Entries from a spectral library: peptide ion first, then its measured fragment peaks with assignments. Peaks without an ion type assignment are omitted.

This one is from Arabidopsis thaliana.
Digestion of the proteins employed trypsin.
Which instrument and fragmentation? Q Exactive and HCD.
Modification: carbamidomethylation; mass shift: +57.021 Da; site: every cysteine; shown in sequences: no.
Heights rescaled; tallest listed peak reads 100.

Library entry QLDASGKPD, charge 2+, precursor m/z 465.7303
141.066: 8 int. AS-H2O | 159.076: 17 int. AS | 186.124: 35 int. GK | 187.071: 15 int. DA | 214.155: 36 a2
224.140: 15 b2-H2O | 225.123: 25 b2-NH3 | 231.097: 100 y2 | 242.150: 8 b2 | 255.145: 4 int. SGK-H2O
273.155: 29 int. SGK | 287.641: 3 y6^2 | 336.153: 6 y7-H2O^2 | 339.167: 12 b3-H2O | 340.149: 29 b3-NH3
344.193: 4 int. ASGK | 359.191: 7 y3 | 390.205: 8 b8-H2O^2 | 410.204: 7 b4-H2O | 411.189: 4 b4-NH3
416.214: 18 y4 | 456.722: 43 prec-H2O^2 | 497.236: 4 b5-H2O | 503.246: 41 y5 | 554.257: 6 b6-H2O
574.280: 17 y6 | 682.348: 31 b7-H2O | 689.311: 27 y7
Chance of being right: 0.99